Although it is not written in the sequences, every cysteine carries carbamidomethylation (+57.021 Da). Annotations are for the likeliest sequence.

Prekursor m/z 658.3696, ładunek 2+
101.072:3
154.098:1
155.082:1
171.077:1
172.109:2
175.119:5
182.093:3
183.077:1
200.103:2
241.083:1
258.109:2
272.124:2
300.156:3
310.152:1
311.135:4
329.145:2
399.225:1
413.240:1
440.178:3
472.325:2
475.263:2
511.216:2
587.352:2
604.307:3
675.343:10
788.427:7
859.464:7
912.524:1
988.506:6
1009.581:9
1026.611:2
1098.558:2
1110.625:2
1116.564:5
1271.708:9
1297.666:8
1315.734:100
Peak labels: {"y1 +R": 175.119, "y5": 587.352, "y9": 1026.611, "y8-NH3": 912.524, "y9-NH3": 1009.581, "y10-NH3": 1110.625, "b2-H2O": 171.077, "b3-H2O": 272.124, "precursor": 1315.734}
Hits: {"STTPSVRPLTTR": 0.90}
Modifications: none | Molecular formula: C55H98N18O19 | Calculated monoisotopic mass: 1314.7256 Da | Backbone bonds with an ion: 3 of 11 | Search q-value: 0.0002 | Species: Streptomyces rimosus | Observed mass: 1314.725 Da

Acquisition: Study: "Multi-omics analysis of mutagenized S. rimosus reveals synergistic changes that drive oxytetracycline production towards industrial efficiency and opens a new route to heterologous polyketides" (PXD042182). Sample from Streptomyces rimosus subsp. rimosus. The sample: material: cells. The peptides come from proteins digested with trypsin. Spectra from Q Exactive HF. Fragment m/z values are singly charged equivalents where a charge could be assigned, and as recorded otherwise.